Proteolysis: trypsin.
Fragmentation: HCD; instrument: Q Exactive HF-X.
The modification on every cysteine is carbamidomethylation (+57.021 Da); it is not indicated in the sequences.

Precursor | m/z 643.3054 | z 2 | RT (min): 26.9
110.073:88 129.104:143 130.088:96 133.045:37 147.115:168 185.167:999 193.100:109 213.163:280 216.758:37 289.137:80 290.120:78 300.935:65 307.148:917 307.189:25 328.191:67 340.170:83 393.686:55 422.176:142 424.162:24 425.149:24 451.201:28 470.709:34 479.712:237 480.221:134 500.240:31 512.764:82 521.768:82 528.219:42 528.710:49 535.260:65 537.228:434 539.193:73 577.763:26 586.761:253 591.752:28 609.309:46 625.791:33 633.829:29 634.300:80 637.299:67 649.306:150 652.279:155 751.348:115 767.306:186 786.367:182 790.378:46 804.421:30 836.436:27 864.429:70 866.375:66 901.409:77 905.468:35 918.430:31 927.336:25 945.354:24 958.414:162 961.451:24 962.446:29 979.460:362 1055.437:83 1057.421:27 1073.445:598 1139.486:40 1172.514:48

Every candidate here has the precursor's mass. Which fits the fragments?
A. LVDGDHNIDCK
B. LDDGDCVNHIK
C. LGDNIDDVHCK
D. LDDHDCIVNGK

Choose A, LVDGDHNIDCK. How many b and y ions does each candidate match? 22 for A, 4 for B, 6 for C and 4 for D.

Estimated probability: 99%
Annotated peaks: 110.073 (imm(H)), 129.104 (y1-H2O), 130.088 (y1-NH3), 133.045 (imm(C(cam))), 147.115 (y1), 185.167 (a2), 213.163 (b2), 289.137 (y2-H2O), 290.120 (y2-NH3), 307.148 (y2), 328.191 (b3), 393.686 (y6^2), 422.176 (y3), 424.162 (internal-GDHN), 425.149 (internal-DGDH), 451.201 (y7^2), 470.709 (y8-H2O^2), 479.712 (y8^2), 500.240 (b5), 528.219 (y9-H2O^2), 528.710 (y9-NH3^2), 535.260 (y4), 537.228 (y9^2), 586.761 (y10^2), 609.309 (a6), 634.300 (p-H2O^2), 637.299 (b6), 649.306 (y5), 751.348 (b7), 786.367 (y6), 836.436 (a8), 864.429 (b8), 958.414 (y8), 961.451 (b9-H2O), 979.460 (b9), 1055.437 (y9-H2O), 1073.445 (y9), 1139.486 (b10), 1172.514 (y10)